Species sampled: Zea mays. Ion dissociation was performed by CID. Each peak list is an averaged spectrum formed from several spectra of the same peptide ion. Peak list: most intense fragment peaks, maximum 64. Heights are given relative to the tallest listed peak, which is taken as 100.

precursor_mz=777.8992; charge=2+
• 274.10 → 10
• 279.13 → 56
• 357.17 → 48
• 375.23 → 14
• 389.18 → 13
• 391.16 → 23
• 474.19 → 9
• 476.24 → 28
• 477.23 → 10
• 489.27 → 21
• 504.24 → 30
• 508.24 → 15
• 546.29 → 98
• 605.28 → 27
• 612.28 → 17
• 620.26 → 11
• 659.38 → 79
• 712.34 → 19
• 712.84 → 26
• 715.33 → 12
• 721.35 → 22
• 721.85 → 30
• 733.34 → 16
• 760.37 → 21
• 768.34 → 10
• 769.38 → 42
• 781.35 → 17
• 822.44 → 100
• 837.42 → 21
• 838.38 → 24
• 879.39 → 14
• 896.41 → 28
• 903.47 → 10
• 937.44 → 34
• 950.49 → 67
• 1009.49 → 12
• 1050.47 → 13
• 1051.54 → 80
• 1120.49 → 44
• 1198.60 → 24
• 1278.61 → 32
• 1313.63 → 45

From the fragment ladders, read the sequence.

The precursor is at m/z 777.8992, its charge is 2+, and its neutral mass is 1553.784 Da.

y ladder as read from the C-terminus, with water plus a proton (19.018) as the base:
y? 375.23: +356.21 = a gap that this step does not resolve
y? 489.27: +114.04 = N
y? 546.29: +57.02 = G
y? 659.38: +113.09 = L/I
y? 822.44: +163.06 = Y
y? 950.49: +128.05 = Q
y? 1051.54: +101.05 = T
y? 1198.60: +147.06 = F
y? 1313.63: +115.03 = D
Interval from the last y ion to the full peptide (MH+): 241.16 = perhaps K + L/I, or L/I + Q (order unknown)

b ions, from the N-terminus, starting at a proton (1.007):
b? 357.17: +356.16 = a gap that this step does not resolve
b? 504.24: +147.07 = F
b? 605.28: +101.04 = T
b? 733.34: +128.06 = Q
b? 896.41: +163.07 = Y
b? 1009.49: +113.08 = L/I

So far the sequence reads <gap 241.16>DFTQYLGN<gap 356.21>, with masses in place of the unread parts. Read L as L or I.

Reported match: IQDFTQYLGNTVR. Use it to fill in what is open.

- IQ: calculated 241.143, observed 241.16
- TVR: calculated 356.217, observed 356.21
The peptide's calculated mass is 1553.784 Da.

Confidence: 0.99
Peak labels:
ion	m/z
y7	822.44
y5	546.29
y9	1051.54
y6	659.38
y8	950.49
b3	357.17
y11	1313.63
prec-NH3^2	769.38
b4	504.24
y12^2 iso1	721.85
b7	896.41
a4	476.24
b5	605.28
y12-NH3^2	712.84
y10	1198.60
QDF internal	391.16
y12^2	721.35
y4	489.27
y12-H2O^2	712.34
b6	733.34
b7-NH3	879.39
y3	375.23
b8	1009.49
b6-H2O	715.33